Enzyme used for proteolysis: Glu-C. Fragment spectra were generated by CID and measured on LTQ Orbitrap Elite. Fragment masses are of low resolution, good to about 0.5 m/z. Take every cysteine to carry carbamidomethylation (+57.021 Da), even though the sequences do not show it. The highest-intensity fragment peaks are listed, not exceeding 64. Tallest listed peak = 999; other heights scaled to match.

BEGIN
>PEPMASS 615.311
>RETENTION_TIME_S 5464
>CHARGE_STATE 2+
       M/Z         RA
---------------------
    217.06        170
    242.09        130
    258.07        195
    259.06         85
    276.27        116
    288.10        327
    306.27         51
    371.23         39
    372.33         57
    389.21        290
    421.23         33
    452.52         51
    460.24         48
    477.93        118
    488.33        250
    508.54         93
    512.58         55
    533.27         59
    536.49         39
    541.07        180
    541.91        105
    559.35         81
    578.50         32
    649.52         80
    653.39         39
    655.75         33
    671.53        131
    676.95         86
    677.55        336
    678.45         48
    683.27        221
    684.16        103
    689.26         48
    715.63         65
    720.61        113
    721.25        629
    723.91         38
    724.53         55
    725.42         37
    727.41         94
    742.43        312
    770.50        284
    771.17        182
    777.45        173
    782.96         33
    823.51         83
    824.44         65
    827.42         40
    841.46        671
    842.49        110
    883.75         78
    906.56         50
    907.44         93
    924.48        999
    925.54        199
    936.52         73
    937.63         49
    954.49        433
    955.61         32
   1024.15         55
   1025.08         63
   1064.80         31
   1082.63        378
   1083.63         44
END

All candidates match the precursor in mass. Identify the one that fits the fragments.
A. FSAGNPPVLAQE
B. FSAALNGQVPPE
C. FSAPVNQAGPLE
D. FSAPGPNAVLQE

Selected: D, FSAPGPNAVLQE. The b and y ion matches total 10 for A, 3 for B, 4 for C and 14 for D.

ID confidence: 99%
Marked peaks: [(924.48, "y9"), (841.46, "b9"), (954.49, "b10"), (1082.63, "y11"), (288.10, "b3-H2O"), (742.43, "b8"), (389.21, "y3"), (770.50, "y7"), (488.33, "y4"), (925.54, "y9 M+1"), (258.07, "y2-H2O"), (217.06, "b2-H2O"), (276.27, "y2"), (842.49, "b9 M+1"), (907.44, "y9-NH3"), (823.51, "b9-H2O"), (559.35, "y5"), (936.52, "b10-H2O"), (372.33, "y3-NH3"), (724.53, "b8-H2O"), (306.27, "b3"), (906.56, "y9-H2O"), (460.24, "b5"), (1083.63, "y11 M+1"), (827.42, "y8"), (371.23, "y3-H2O"), (653.39, "b7-H2O"), (955.61, "b10 M+1")]